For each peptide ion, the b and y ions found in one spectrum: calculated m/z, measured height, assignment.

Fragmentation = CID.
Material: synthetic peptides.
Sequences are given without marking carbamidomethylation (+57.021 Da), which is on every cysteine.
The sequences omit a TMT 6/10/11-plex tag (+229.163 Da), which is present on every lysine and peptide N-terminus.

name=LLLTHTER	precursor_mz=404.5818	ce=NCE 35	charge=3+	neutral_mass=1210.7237
(756.400 2.0) = y6, (670.470 80.0) = b4,
(643.316 26.0) = y5, (569.422 100.0) = b3,
(542.268 79.0) = y4, (519.313 27.0) = b7²⁺,
(456.338 74.0) = b2, (454.792 24.0) = b6²⁺,
(435.246 4.0) = y7²⁺, (378.704 6.0) = y6²⁺,
(343.254 13.0) = b1, (322.162 59.0) = y5²⁺,
(304.162 23.0) = y2, (271.638 79.0) = y4²⁺,
(203.108 4.0) = y3²⁺, (175.119 48.0) = y1

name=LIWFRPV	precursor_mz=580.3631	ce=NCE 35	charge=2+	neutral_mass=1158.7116
(945.587 2.1) = b5, (817.472 24.2) = y6,
(789.486 13.7) = b4, (704.388 13.7) = y5,
(642.418 18.9) = b3, (521.824 22.1) = b6²⁺,
(518.309 8.4) = y4, (473.297 100.0) = b5²⁺,
(456.338 16.8) = b2, (371.240 3.2) = y3,
(343.254 17.9) = b1, (215.139 8.4) = y2

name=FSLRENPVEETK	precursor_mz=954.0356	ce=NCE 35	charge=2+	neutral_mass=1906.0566
(1531.795 27.0) = b11, (1530.833 8.0) = y11,
(1443.800 2.0) = y10, (1430.748 58.0) = b10,
(1330.716 5.0) = y9, (1301.705 77.0) = b9,
(1174.615 18.0) = y8, (1172.662 15.0) = b8,
(1073.594 3.0) = b7, (1045.573 26.0) = y7,
(976.541 27.0) = b6, (931.530 100.0) = y6,
(862.498 21.0) = b5, (834.477 8.0) = y5,
(765.920 13.0) = y11²⁺, (735.409 17.0) = y4,
(733.456 15.0) = b4, (722.404 10.0) = y10²⁺,
(715.878 7.0) = b10²⁺, (665.862 3.0) = y9²⁺,
(651.356 16.0) = b9²⁺, (606.366 44.0) = y3,
(587.811 7.0) = y8²⁺, (586.835 12.0) = b8²⁺,
(577.355 6.0) = b3, (523.290 3.0) = y7²⁺,
(477.323 42.0) = y2, (464.271 4.0) = b2,
(377.239 7.0) = b1, (376.276 20.0) = y1

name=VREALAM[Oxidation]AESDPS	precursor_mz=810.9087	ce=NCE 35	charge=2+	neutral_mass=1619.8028
(1418.715 3.0) = b11, (869.541 1.0) = b6,
(758.387 1.0) = b12²⁺, (709.861 100.0) = b11²⁺,
(608.831 3.0) = b9²⁺

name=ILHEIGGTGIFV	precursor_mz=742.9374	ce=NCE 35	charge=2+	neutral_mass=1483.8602
(1220.720 7.0) = b10, (1107.636 3.0) = b9,
(1050.615 3.0) = b8, (1029.536 1.0) = y10,
(949.567 3.0) = b7, (892.477 7.0) = y9,
(835.524 16.0) = b5, (763.435 2.0) = y8,
(722.440 8.0) = b4, (684.398 65.0) = b11²⁺,
(650.351 4.0) = y7, (610.864 100.0) = b10²⁺,
(593.329 6.0) = y6, (554.322 64.0) = b9²⁺,
(525.811 6.0) = b8²⁺, (515.272 2.0) = y10²⁺,
(475.287 4.0) = b7²⁺, (456.338 2.0) = b2,
(446.776 2.0) = b6²⁺, (343.254 2.0) = b1,
(265.155 2.0) = y2

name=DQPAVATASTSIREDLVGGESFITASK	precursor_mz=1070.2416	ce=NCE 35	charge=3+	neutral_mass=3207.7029
(1984.055 6.8) = b17, (1951.070 1.7) = y16,
(1771.902 3.4) = b15, (1681.885 3.4) = y14,
(1552.842 13.6) = y13, (1527.833 28.8) = b13,
(1437.815 42.4) = y12, (1432.764 44.1) = y26²⁺,
(1417.224 13.6) = b26²⁺, (1373.708 11.9) = b25²⁺,
(1371.732 6.8) = b12, (1368.734 100.0) = y25²⁺,
(1338.190 5.1) = b24²⁺, (1324.731 10.2) = y11,
(1320.208 18.6) = y24²⁺, (1287.666 11.9) = b23²⁺,
(1284.690 16.9) = y23²⁺, (1258.648 1.7) = b11,
(1235.155 20.3) = y22²⁺, (1231.124 11.9) = b22²⁺,
(1225.663 20.3) = y10, (1199.637 18.6) = y21²⁺,
(1171.616 6.8) = b10, (1168.641 10.2) = y9,
(1157.590 16.9) = b21²⁺, (1149.113 11.9) = y20²⁺,
(1114.074 23.7) = b20²⁺, (1111.620 3.4) = y8,
(1049.552 49.1) = b19²⁺, (1019.555 20.3) = y17²⁺,
(992.531 8.5) = b17²⁺, (983.536 22.0) = b8,
(982.577 25.4) = y7, (976.039 6.8) = y16²⁺,
(942.997 18.6) = b16²⁺, (919.497 10.2) = y15²⁺,
(912.499 6.8) = b7, (895.545 8.5) = y6,
(886.455 86.4) = b15²⁺, (841.446 5.1) = y14²⁺,
(828.941 11.9) = b14²⁺, (811.451 16.9) = b6,
(776.925 1.7) = y13²⁺, (764.420 6.8) = b13²⁺,
(748.477 8.5) = y5, (740.414 16.9) = b5,
(641.346 10.2) = b4, (635.393 18.6) = y4,
(613.335 3.4) = y10²⁺, (584.824 3.4) = y9²⁺,
(570.308 6.8) = b3, (534.345 10.2) = y3,
(473.256 18.6) = b2, (463.308 11.9) = y2,
(376.276 18.6) = y1, (345.197 13.6) = b1

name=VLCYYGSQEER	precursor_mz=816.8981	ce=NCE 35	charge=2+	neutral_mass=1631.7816
(1458.677 39.0) = b10, (1329.635 62.0) = b9,
(1304.558 100.0) = y10, (1200.592 16.0) = b8,
(1191.474 63.0) = y9, (1072.533 19.0) = b7,
(1031.443 37.0) = y8, (985.501 23.0) = b6,
(928.480 43.0) = b5, (868.380 37.0) = y7,
(765.417 42.0) = b4, (705.316 34.0) = y6,
(652.782 1.0) = y10²⁺, (648.295 11.0) = y5,
(602.353 36.0) = b3, (561.263 4.0) = y4,
(442.323 34.0) = b2, (433.204 3.0) = y3,
(329.239 50.0) = b1, (304.162 34.0) = y2

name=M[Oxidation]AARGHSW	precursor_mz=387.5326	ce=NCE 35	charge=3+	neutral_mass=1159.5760
(478.750 55.0) = b7²⁺, (448.243 3.0) = b2,
(435.234 57.0) = b6²⁺, (366.705 100.0) = b5²⁺,
(357.178 4.0) = y6²⁺, (292.129 16.0) = y2,
(205.097 9.0) = y1

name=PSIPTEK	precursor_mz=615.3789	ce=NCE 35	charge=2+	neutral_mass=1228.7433
(903.535 3.0) = y6, (854.482 10.0) = b6,
(816.503 7.0) = y5, (725.440 2.0) = b5,
(703.419 100.0) = y4, (606.366 27.0) = y3,
(527.339 44.0) = b3, (505.318 5.0) = y2,
(414.255 27.0) = b2, (376.276 16.0) = y1

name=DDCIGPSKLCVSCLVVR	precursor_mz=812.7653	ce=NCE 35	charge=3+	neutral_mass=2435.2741
(1703.950 1.0) = y13, (1604.818 1.0) = b10,
(1549.876 2.0) = y11, (1331.703 3.0) = b8,
(1131.589 36.0) = b16²⁺, (1105.586 25.0) = y9,
(1082.054 45.0) = b15²⁺, (1046.549 37.0) = y16²⁺,
(1032.520 33.0) = b14²⁺, (992.502 21.0) = y8,
(989.036 100.0) = y15²⁺, (975.978 23.0) = b13²⁺,
(974.445 4.0) = b7, (909.021 19.0) = y14²⁺,
(895.963 10.0) = b12²⁺, (887.413 5.0) = b6,
(852.479 83.0) = y13²⁺, (832.471 8.0) = y7,
(823.968 23.0) = y12²⁺, (802.912 8.0) = b10²⁺,
(790.360 49.0) = b5, (775.441 9.0) = y11²⁺,
(733.403 34.0) = y6, (731.925 12.0) = y10²⁺,
(722.897 25.0) = b9²⁺, (666.355 31.0) = b8²⁺,
(646.370 5.0) = y5, (620.255 19.0) = b3,
(486.340 3.0) = y4, (460.224 44.0) = b2,
(373.256 3.0) = y3, (345.197 25.0) = b1,
(274.187 3.0) = y2